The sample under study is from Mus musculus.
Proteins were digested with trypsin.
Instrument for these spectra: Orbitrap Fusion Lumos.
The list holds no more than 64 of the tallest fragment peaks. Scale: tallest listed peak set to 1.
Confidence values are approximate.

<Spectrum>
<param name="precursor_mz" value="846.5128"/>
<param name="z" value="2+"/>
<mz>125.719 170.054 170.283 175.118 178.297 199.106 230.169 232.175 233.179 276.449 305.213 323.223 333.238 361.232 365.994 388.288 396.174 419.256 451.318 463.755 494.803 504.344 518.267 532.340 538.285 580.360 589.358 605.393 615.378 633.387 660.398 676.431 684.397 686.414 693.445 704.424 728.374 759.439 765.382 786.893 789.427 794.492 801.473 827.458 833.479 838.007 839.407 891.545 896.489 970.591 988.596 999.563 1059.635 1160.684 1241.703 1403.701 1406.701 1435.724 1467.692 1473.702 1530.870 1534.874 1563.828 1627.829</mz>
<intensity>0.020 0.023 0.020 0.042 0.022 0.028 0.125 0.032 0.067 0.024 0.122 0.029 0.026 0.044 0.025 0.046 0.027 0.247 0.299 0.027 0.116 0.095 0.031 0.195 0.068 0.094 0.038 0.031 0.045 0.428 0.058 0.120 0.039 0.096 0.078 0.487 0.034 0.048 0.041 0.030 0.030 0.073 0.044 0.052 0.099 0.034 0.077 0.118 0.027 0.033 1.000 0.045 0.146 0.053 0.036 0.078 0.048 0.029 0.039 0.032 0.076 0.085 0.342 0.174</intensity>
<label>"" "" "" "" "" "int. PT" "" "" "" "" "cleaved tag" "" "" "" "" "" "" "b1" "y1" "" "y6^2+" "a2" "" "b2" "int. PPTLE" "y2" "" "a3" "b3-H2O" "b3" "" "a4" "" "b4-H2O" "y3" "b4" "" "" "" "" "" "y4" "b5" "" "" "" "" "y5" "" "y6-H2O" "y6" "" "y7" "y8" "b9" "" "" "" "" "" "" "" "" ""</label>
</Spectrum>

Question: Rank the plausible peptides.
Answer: (tmtpro)-NLTAPPTLEK(tmtpro), probability 99%